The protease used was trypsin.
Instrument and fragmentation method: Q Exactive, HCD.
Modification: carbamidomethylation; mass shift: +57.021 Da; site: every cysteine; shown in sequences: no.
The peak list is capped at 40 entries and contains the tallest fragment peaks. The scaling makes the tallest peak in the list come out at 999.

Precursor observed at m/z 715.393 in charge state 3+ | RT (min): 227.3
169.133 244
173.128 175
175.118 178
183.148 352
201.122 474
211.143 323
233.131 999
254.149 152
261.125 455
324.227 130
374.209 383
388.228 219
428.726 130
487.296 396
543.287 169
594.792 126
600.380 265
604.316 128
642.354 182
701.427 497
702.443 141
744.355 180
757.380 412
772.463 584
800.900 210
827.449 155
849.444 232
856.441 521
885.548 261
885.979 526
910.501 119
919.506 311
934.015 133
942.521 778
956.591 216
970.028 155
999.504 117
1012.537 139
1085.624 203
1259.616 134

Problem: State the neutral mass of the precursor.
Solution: Mass (neutral) 2143.157 Da, computed as (m/z − 1.00728) × 3.

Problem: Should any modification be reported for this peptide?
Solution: Yes, record oxidation on M1.

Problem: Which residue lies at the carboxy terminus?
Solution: Arginine, R.

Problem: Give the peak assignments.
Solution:
175.118 → y1 +R
388.228 → y3 +VN
487.296 → y4 +V
600.380 → y5 +L
701.427 → y6 +T
772.463 → y7 +A
885.548 → y8 +L
956.591 → y9 +A
1085.624 → y10 +E
885.979 → y16²⁺
942.521 → y17²⁺ +I
261.125 → b2 +M(+15.99)I
374.209 → b3 +I
594.792 → b10²⁺
1259.616 → b11 +A
934.015 → y17-NH3²⁺
919.506 → b17-H2O²⁺
233.131 → a2

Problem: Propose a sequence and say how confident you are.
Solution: M(+15.99)IIAEDIEKEALATLVVNR, 99%

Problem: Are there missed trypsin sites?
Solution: The enzyme failed to cut after K9, giving a count of 1.